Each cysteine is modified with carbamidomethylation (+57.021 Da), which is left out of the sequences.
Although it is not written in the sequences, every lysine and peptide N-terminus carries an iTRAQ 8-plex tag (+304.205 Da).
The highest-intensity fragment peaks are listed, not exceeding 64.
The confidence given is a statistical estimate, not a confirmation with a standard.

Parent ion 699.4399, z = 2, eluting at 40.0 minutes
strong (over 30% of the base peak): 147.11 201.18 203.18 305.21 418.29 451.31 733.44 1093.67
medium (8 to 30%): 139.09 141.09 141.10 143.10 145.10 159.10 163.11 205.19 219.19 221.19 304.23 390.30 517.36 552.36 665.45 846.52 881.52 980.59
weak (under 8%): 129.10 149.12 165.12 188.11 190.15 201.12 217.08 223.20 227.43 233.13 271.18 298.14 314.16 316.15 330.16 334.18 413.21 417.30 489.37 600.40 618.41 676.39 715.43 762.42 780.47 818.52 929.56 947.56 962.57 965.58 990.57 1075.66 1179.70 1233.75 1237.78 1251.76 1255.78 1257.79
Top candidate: LVTDLTK (tentative) / IVTDLTK (tentative)
Ion assignments (first sequence):
mz,ion
201.12,internal-VT
217.08,internal-TD
298.14,internal-VTD-H2O
305.21,whole tag
316.15,internal-VTD
330.16,internal-TDL
390.30,a1
418.29,b1
451.31,y1
489.37,a2
517.36,b2
552.36,y2
600.40,b3-H2O
618.41,b3
665.45,y3
715.43,b4-H2O
733.44,b4
780.47,y4
818.52,a5
846.52,b5
881.52,y5
929.56,b6-H2O
947.56,b6
962.57,y6-H2O
980.59,y6

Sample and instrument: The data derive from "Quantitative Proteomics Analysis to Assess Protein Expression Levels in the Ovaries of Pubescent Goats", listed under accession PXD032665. The sample derives from Capra hircus. The protease here was trypsin. What were the spectra measured on? Q Exactive HF.